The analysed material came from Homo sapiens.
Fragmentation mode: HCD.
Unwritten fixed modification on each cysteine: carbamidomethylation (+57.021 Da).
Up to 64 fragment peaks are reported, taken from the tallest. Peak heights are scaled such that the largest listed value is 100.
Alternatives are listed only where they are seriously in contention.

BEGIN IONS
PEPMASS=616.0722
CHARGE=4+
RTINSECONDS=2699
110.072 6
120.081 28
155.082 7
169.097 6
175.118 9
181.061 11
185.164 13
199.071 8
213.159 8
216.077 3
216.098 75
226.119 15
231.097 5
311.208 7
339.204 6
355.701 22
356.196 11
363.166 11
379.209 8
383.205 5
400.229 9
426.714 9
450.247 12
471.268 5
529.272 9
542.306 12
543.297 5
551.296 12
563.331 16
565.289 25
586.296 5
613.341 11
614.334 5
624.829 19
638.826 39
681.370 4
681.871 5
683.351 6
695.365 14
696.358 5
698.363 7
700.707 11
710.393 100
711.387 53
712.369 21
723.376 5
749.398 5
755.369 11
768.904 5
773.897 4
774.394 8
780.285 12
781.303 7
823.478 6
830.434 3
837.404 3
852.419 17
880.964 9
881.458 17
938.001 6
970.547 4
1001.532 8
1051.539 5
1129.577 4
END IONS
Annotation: 175.118 [y1+ +R] | 400.229 [y3+ +PQ] | 471.268 [y4+ +A] | 542.306 [y5+ +A] | 613.341 [y6+ +A] | 710.393 [y7+ +P] | 355.701 [y7++] | 823.478 [y8+ +I] | 970.547 [y9+ +F] | 723.376 [y14++] | 773.897 [y15++ +T] | 830.434 [y16++ +L] | 880.964 [y17++ +T] | 1001.532 [y20++ +GAI] | 749.398 [y22+++ +FP] | 216.098 [b2+ +SQ] | 363.166 [b3+ +F] | 383.205 [y3-NH3+] | 199.071 [b2-NH3+] | 683.351 [b7-H2O+] | 155.082 [int PG] | 169.097 [int PA] | 226.119 [int PQ] | 339.204 [int PGAI] | 110.072 [H immonium] | 120.081 [F immonium] | 881.458 [y17++ 13C]
Possible sequences:
1. SQFPGAITLTHSGGHFIPAAAPQR - firm
Calculated monoisotopic mass: 2460.2662 Da | Matched intensity: 49% | Cleavages seen: 15 of 23 | From protein: Esterase OVCA2 (OVCA2, Q8WZ82)